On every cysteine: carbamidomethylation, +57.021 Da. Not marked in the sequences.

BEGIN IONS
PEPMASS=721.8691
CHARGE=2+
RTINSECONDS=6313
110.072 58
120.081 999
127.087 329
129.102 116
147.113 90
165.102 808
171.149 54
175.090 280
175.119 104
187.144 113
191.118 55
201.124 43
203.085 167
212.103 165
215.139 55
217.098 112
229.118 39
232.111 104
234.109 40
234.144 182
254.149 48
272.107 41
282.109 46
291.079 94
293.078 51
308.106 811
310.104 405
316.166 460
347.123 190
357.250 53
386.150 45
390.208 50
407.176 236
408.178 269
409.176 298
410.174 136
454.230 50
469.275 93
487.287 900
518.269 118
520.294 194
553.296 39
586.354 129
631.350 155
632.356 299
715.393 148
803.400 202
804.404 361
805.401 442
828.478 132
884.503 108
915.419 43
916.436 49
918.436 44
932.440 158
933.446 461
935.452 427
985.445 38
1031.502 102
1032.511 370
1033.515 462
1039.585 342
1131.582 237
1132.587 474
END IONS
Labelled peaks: 147.113 [y1], 234.144 [y2], 487.287 [y5], 586.354 [y6], 715.393 [y7], 828.478 [y8], 1039.585 [y10], 520.294 [y10^2], 203.085 [b2], 129.102 [y1-H2O], 469.275 [y5-H2O], 272.107 [b3-H2O], 386.150 [b4-H2O], 175.090 [a2]
Candidates, best first:
- AMSNPNLEVPGVSK [99%]
Modified residues: none
Chemical formula: C61H103N17O21S
Theoretical neutral mass: 1441.7235 Da
Mass error: +0.1 ppm
Intensity explained: 21%
Backbone bonds with an ion: 8 of 13
Observed mass: 1441.724 Da

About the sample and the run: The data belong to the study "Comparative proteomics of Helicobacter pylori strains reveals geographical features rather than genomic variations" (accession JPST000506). Sample details: organism: Helicobacter pylori. Proteolysis: trypsin.